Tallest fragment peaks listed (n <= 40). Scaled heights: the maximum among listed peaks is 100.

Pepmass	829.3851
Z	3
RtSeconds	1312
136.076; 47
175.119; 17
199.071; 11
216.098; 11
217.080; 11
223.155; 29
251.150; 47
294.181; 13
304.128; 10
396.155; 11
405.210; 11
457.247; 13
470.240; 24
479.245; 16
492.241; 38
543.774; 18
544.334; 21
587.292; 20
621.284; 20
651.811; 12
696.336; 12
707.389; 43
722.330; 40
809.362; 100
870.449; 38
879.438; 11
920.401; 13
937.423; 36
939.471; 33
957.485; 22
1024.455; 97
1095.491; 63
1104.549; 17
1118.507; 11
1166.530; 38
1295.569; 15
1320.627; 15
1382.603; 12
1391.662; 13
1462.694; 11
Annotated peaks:
136.076 → imm(Y)
175.119 → y1
199.071 → int. SE-H2O
216.098 → int. SQ
217.080 → int. SE
223.155 → a2
251.150 → b2
294.181 → int. PPV
405.210 → y3
457.247 → int. PPVY
470.240 → b8-H2O^2
479.245 → b8^2
492.241 → y4
543.774 → b9-H2O^2
587.292 → b10-H2O^2
621.284 → y5
651.811 → b11-H2O^2
696.336 → b12^2
707.389 → b6
722.330 → y6
809.362 → y7
870.449 → b7
920.401 → y8-NH3
937.423 → y8
939.471 → b8-H2O
957.485 → b8
1024.455 → y9
1095.491 → y10
1104.549 → b9
1118.507 → y20^2
1166.530 → y11
1295.569 → y12
1320.627 → b11
1382.603 → y13
1391.662 → b12
1462.694 → b13
Leading candidate: HLPPVYYSFSEAASQSTESTER
How sure: very strong, 99%
Modifications: none
Elemental formula: C109H160N28O39
Bond coverage: 16 of 21
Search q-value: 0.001
Protein: ADAMTS-like protein 2 (Adamtsl2, Q7TSK7)
Protein's organism: Mus musculus
Observed mass: 2485.133 Da
Order taken from the database: H1-L2, P3-Y6, T20-E21

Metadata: The biological source of the sample is Mus musculus. Recorded for this sample: strain: HEK293T (expression host); material: purified recombinant ADAMTSL2-Myc-6xHis protein. The proteins had been digested by trypsin. Peptides were fragmented with HCD and the spectra were recorded on Q Exactive.